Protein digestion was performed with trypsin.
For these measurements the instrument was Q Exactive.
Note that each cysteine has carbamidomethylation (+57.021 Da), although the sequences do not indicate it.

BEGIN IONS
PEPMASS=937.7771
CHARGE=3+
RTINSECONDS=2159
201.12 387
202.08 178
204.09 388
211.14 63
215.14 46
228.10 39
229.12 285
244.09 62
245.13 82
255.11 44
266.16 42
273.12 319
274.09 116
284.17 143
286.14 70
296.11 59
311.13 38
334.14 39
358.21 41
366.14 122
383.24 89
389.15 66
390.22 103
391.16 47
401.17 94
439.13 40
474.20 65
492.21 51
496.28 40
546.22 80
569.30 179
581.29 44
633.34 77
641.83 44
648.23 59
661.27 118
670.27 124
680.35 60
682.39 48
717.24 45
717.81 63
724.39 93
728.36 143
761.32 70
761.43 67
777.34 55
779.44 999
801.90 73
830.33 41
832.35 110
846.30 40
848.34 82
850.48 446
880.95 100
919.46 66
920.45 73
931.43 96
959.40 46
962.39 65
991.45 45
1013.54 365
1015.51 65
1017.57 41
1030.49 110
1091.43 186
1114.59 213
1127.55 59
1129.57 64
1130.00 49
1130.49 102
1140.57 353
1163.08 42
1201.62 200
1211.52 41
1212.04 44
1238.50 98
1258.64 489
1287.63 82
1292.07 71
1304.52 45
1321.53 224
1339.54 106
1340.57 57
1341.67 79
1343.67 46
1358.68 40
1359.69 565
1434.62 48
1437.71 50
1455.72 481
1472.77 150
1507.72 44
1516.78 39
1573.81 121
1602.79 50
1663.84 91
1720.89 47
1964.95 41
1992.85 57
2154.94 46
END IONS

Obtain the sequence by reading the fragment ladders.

The precursor at m/z 937.7771 with charge 3+ has a neutral mass of 2810.309 Da.

y-ion series, C-terminus onward, starting at 19.018 (water plus a proton):
y2 284.17: +265.15 = a gap consistent with H + K
y3 383.24: +99.07 = V
y(n) 569.30: +186.06 = a gap consistent with W, or A + D, or E + G
y(n) 682.39: +113.09 = L/I
y(n) 779.44: +97.05 = P
y(n) 850.48: +71.04 = A
y(n) 1013.54: +163.06 = Y
y(n) 1114.59: +101.05 = T
y(n) 1201.62: +87.03 = S
y(n) 1258.64: +57.02 = G
y(n) 1359.69: +101.05 = T
y(n) 1472.77: +113.08 = L/I
y(n) 1573.81: +101.04 = T
y(n) 1720.89: +147.08 = F
Delta mass, final y ion to intact peptide (MH+): 1090.43 = a stretch that the mass alone does not identify

For the b series, read from the N-terminus and start from a proton (1.007):
b2 229.12: +228.11 = a gap consistent with D + L/I, or E + V, or M + P
b3 286.14: +57.02 = G
b4 401.17: +115.03 = D
b6 648.23: +247.06 = a gap consistent with C(+57.02) + S
b8 848.34: +200.11 = a gap consistent with L/I + S, or T + V
b9 962.39: +114.05 = N
b10 1091.43: +129.04 = E
b11 1238.50: +147.07 = F
b12 1339.54: +101.04 = T

What the steps support is <gap 228.11>GD<gap 247.06><gap 200.11>NEFTLTGSTYAPL<gap 186.06>V<gap 265.15>; they leave the rest open. L = Leu or Ile.

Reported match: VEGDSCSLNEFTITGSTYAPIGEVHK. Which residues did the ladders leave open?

228.11 Da is VE, whose residues add up to 228.111.
247.06 Da is SC[Carbamidomethyl], whose residues add up to 247.063.
200.11 Da is SL, whose residues add up to 200.116.
186.06 Da is GE, whose residues add up to 186.064.
265.15 Da is HK, whose residues add up to 265.154.
Peptide mass: 2810.307 Da (calculated).

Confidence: 0.99
Peak labels:
779.44 y7+
1359.69 y13+
1258.64 y12+
850.48 y8+
201.12 a2+
1013.54 y9+
229.12 b2+
1321.53 b12-H2O+
1114.59 y10+
1201.62 y11+
1091.43 b10+
569.30 y5+
1472.77 y14+
284.17 y2+
1573.81 y15+
1339.54 b12+
390.22 y7++
1238.50 b11+
401.17 b4+
383.24 y3+
848.34 b8+
1341.67 y13-H2O+
633.34 int(PIGEVH)
286.14 b3+
761.43 y7-H2O+
962.39 b9+
211.14 int(PI)
244.09 int(NE)
680.35 y13++
648.23 b6+
492.21 int(NEFT)
1434.62 b13-H2O+
682.39 y6+
1720.89 y16+
391.16 int(NEF)
215.14 int(TI)
717.24 b7-H2O+
266.16 y2-H2O+
830.33 b8-H2O+
496.28 int(PIGEV)